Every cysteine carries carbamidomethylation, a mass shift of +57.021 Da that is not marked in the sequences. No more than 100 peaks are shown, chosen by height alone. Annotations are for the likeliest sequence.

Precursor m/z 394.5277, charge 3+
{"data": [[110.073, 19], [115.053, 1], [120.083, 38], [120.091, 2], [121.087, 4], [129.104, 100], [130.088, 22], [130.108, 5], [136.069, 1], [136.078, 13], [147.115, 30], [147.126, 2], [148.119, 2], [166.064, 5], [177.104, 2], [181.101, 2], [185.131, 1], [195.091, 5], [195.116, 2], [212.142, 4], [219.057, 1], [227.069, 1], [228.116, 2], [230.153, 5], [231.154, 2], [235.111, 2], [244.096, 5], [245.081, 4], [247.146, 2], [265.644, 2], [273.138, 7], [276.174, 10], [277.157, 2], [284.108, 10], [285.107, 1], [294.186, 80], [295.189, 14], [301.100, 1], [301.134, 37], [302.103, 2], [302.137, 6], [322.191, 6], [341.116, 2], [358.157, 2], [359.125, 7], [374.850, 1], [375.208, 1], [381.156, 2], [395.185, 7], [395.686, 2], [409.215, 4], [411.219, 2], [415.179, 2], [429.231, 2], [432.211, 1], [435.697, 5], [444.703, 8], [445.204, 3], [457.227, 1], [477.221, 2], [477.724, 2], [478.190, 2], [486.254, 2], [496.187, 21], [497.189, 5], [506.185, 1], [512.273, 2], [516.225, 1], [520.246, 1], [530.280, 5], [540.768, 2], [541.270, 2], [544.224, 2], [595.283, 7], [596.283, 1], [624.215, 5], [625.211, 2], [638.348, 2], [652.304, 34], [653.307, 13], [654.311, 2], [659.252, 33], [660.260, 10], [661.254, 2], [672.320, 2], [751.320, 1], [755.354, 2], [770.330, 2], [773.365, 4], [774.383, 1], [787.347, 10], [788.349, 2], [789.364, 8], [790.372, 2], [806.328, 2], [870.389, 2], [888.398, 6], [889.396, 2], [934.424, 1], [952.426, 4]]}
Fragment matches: 147.115: y1, 294.186: y2, 409.215: y3, 595.283: y5, 652.304: y6, 789.364: y7, 952.426: y8, 540.768: y9²⁺, 230.153: b2, 530.280: b4, 265.644: b4²⁺, 773.365: b7, 888.398: b8, 444.703: b8²⁺, 129.104: y1-H2O, 130.088: y1-NH3, 276.174: y2-H2O, 277.157: y2-NH3, 520.246: y4-H2O, 934.424: y8-H2O, 212.142: b2-H2O, 375.208: b3-H2O, 512.273: b4-H2O, 755.354: b7-H2O, 870.389: b8-H2O, 435.697: b8-H2O²⁺, 115.053: int(GG), 195.091: int(HG), 227.069: int(ED-H2O), 244.096: int(GGE), 245.081: int(ED), 273.138: int(YH-CO), 301.134: int(YH), 302.103: int(GED), 358.157: int(YHG), 359.125: int(GGED), 381.156: int(HGGE), 415.179: int(YHGG), 429.231: int(KYH), 486.254: int(KYHG), 110.073: imm. H, 120.083: imm. F, 136.078: imm. Y, 121.087: imm. F 13C, 130.108: y1-H2O 13C, 148.119: y1 13C, 295.189: y2 13C, 302.137: int(YH) 13C, 445.204: b8²⁺ 13C, 596.283: y5 13C, 653.307: y6 13C, 654.311: y6 13C2, 790.372: y7 13C, 889.396: b8 13C
Best match: TKYHGGEDFK
ID confidence: 99%
Molecular formula: C53H76N14O17; Monoisotopic mass: 1180.5513 Da; Error: +8.4 ppm; Matched intensity: 76%; Source protein: Claudin-10 (CLDN10, P78369); Species: Homo sapiens; Measured neutral mass: 1180.561 Da

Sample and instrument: Sample from Homo sapiens. The digestion used trypsin. The technique used to fragment the peptides was HCD.